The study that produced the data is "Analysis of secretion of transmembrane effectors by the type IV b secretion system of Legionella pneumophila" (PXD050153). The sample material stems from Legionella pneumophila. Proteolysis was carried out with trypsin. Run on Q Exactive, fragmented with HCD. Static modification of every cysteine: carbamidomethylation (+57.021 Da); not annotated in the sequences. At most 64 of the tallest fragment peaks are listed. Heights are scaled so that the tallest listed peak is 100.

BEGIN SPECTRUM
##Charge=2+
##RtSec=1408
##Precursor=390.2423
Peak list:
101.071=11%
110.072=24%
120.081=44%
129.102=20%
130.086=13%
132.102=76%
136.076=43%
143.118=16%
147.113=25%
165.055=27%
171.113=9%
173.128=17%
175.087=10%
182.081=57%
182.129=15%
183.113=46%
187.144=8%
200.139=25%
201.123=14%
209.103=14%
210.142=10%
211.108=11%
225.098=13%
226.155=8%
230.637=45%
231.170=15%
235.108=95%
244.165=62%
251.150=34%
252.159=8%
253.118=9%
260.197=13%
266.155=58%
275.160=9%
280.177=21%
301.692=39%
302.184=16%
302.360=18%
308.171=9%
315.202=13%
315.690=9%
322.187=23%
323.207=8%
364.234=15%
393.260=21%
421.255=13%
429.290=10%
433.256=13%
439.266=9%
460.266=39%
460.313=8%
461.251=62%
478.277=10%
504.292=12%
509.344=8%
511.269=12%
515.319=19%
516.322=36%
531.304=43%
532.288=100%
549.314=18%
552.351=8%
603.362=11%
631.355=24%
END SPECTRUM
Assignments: 101.071 (a1); 110.072 (Imm-H); 132.102 (y1); 200.139 (a2); 211.108 (b2-NH3); 230.637 (b4-H2O²⁺); 231.170 (y2); 266.155 (b5-H2O²⁺); 275.160 (b5²⁺); 308.171 (internal-HAV); 315.690 (b6-H2O²⁺); 322.187 (internal-IHA); 323.207 (b3-H2O); 421.255 (y4-H2O); 439.266 (y4); 460.266 (b4-H2O); 461.251 (b4-NH3); 478.277 (b4); 531.304 (b5-H2O); 532.288 (b5-NH3); 549.314 (b5); 552.351 (y5); 631.355 (b6-NH3)
Match: QVIHAVL (high)
PTMs: none | Elemental formula: C36H62N10O9 | Mass error: -0.1 ppm | Share of listed intensity explained: 42% | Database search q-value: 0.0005 | Observed mass: 778.470 Da | Peptide ends: one end was not made by the enzyme